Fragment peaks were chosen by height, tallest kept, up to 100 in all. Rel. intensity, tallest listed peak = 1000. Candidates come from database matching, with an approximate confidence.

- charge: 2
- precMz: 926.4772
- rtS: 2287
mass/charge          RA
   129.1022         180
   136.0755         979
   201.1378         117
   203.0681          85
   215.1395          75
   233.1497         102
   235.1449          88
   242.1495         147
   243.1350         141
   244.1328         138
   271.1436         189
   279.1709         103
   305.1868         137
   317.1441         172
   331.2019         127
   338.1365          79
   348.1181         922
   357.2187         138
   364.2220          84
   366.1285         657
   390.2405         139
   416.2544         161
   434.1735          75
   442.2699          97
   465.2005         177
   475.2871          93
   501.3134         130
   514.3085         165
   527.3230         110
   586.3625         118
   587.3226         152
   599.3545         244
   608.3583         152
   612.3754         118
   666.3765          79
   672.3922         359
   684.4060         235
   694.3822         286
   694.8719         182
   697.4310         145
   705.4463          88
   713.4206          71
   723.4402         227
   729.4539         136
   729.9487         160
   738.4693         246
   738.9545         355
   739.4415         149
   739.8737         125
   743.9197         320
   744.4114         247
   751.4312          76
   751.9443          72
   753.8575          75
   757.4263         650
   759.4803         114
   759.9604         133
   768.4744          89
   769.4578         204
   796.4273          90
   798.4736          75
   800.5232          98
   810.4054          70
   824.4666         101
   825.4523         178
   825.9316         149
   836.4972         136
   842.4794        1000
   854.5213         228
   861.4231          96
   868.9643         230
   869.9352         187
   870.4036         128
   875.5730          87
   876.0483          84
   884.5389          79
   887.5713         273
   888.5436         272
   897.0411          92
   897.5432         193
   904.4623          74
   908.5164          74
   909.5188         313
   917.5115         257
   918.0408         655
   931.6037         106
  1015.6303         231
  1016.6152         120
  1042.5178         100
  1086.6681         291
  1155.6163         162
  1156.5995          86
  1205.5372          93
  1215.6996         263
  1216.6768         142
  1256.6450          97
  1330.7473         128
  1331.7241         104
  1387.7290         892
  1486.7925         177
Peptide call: DSYVGDEAQSKRGILTL (confidence 0.99)
PTMs: none; Theoretical neutral mass: 1850.9374 Da; Precursor error: +1.3 ppm; Explained intensity: 35%; Neutral mass: 1850.940 Da
Fragment matches: 136.0755 (Imm-Y); 203.0681 (b_2); 215.1395 (y_2-H2O); 233.1497 (y_2); 338.1365 (a_3); 348.1181 (b_3-H2O); 366.1285 (b_3); 465.2005 (b_4); 599.3545 (y_11-H2O^2); 608.3583 (y_11^2); 694.3822 (y_13^2); 743.9197 (y_14^2); 753.8575 (b_14^2); 800.5232 (y_7); 810.4054 (b_15^2); 825.4523 (y_15^2); 868.9643 (y_16^2); 887.5713 (y_8); 1015.6303 (y_9); 1086.6681 (y_10); 1215.6996 (y_11); 1330.7473 (y_12); 1387.7290 (y_13)

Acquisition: Organism(s): Homo sapiens. Recorded for this sample: material: blood serum; clinical group: healthy; extract: endogenous peptides (below 10 kDa ultrafiltrate, C18 desalted). There was no protease digestion in this experiment. The instrument used was Q Exactive HF.